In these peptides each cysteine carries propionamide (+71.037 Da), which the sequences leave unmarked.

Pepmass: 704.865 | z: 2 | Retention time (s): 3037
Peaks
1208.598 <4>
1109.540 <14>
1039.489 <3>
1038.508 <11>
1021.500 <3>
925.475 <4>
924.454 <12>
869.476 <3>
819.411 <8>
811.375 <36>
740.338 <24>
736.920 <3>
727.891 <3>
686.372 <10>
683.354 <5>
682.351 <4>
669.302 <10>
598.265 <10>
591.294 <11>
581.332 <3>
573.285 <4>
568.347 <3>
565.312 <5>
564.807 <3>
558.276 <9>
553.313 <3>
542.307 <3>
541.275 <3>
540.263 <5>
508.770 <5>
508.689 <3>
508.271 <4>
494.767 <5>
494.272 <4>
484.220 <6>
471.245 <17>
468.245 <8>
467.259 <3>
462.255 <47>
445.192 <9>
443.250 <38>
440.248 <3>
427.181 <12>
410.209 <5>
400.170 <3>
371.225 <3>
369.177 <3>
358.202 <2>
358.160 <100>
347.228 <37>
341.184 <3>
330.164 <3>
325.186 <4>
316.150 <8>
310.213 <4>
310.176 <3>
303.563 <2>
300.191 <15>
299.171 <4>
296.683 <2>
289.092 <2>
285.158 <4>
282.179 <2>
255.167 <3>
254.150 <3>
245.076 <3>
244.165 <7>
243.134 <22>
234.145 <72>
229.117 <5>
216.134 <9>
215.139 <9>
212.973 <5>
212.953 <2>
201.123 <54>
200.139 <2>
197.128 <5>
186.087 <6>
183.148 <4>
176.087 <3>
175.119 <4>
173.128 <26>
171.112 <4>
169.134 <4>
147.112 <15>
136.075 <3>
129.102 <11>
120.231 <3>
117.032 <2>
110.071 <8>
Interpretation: SLVANLAAANCYK - near certain, 99%
Calculated mass: 1407.7180 Da
Matched intensity: 32%
Backbone bonds with an ion: 11 of 12
Protein: Adenosine kinase (ADK, A0AAA9TAD8)
Neutral mass: 1407.715 Da
Order not shown by the fragments: S1-L2
Peak assignments:
- b2, 201.123
- y7, 811.375
- a2, 173.128
- y6, 740.338
- b3, 300.191
- y1, 147.112
- y10, 1109.540
- y8, 924.454
- y1-H2O, 129.102
- y9, 1038.508
- y4, 598.265
- y5, 669.302
- b5-NH3, 468.245
- y3, 484.220
- y11, 1208.598
- internal ANL, 299.171
- internal VAN, 285.158
- b5-H2O, 467.259
- b4, 371.225
- y2, 310.176
- imm Y, 136.075
- b6-NH3, 581.332
- b3-H2O, 282.179

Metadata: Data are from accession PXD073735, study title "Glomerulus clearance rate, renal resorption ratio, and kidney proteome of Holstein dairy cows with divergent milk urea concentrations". Source organism: Bos taurus. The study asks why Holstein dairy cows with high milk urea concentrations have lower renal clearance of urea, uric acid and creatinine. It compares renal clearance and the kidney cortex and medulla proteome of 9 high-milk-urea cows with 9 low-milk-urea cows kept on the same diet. Experimental condition: strain: German Holstein; material: kidney cortex and medulla; medium: total mixed ration, 15% crude protein. Digestion protease: trypsin. The spectra were recorded on Q Exactive HF.